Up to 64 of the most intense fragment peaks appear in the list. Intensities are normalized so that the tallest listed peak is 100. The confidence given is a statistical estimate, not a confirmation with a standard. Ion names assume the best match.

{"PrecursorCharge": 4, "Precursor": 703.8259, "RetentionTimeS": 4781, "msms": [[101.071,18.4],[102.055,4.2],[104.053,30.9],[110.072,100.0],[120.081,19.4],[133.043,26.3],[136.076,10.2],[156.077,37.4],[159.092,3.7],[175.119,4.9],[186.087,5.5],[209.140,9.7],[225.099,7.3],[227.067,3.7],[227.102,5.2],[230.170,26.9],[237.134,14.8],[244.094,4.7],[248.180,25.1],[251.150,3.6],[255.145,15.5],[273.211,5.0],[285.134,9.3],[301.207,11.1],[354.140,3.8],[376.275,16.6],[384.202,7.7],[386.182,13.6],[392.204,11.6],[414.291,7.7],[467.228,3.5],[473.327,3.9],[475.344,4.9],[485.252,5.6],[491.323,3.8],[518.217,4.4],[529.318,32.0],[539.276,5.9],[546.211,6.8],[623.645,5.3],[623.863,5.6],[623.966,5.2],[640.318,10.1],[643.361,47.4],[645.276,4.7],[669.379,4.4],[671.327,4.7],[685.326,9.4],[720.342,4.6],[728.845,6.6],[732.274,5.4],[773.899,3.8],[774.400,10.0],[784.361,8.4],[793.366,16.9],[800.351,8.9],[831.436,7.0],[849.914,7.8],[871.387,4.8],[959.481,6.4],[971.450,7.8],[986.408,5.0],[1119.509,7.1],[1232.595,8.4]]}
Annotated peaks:
156.08,y1 +H
255.15,y2 +V
392.20,y3 +H
539.28,y4 +F
640.32,y5 +T
800.35,y6 +C(cam)
871.39,y7 +A
986.41,y8 +D
301.21,b1 +(tmt)-A
414.29,b2 +L
529.32,b3 +D
643.36,b4 +N
774.40,b5 +M
959.48,b7 +GQ
1119.51,b8 +C(cam)
1232.60,b9 +L
685.33,b10^2+ +H
728.85,b11^2+ +S
793.37,b12^2+ +E
849.91,b13^2+ +L
971.45,b15^2+ +QD
237.13,y2-H2O
784.36,b12-H2O^2+
273.21,a1
186.09,GQ internal
225.10,HS internal
244.09,QD internal
251.15,LH internal
285.13,FH internal
354.14,HSE internal
384.20,FHV internal
386.18,TFH internal
467.23,LHSE internal
485.25,TFHV internal
546.21,C(cam)TFH internal
101.07,Q immonium
102.06,E immonium
104.05,M immonium
110.07,H immonium
120.08,F immonium
133.04,C(cam) immonium
230.17,cleaved tag
Likeliest peptide: (tmt)-ALDNMGQC(cam)LHSELQDAC(cam)TFHVH
Confidence in the match: almost certain
Modifications: a TMT 6/10/11-plex tag on the N-terminus, carbamidomethylation on C8 and carbamidomethylation on C17
Precursor mass error: +0.5 ppm
Bond coverage: 20 of 21
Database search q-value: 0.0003
Species: Canis lupus
Observed mass: 2811.274 Da
Stretches of unproven order: G6-Q7

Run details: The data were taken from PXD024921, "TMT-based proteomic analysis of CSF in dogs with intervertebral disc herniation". Organism(s): Canis lupus familiaris. The study profiles cerebrospinal fluid proteins in dogs with intervertebral disc herniation and in healthy control dogs, to find disease-related proteins and pathways. Nine affected and six healthy dogs were labelled with TMT 10-plex across two multiplexed experiments, each including a pooled internal standard. Metabolomics was done separately. Digestion enzyme: trypsin. Data acquired on Q Exactive Plus.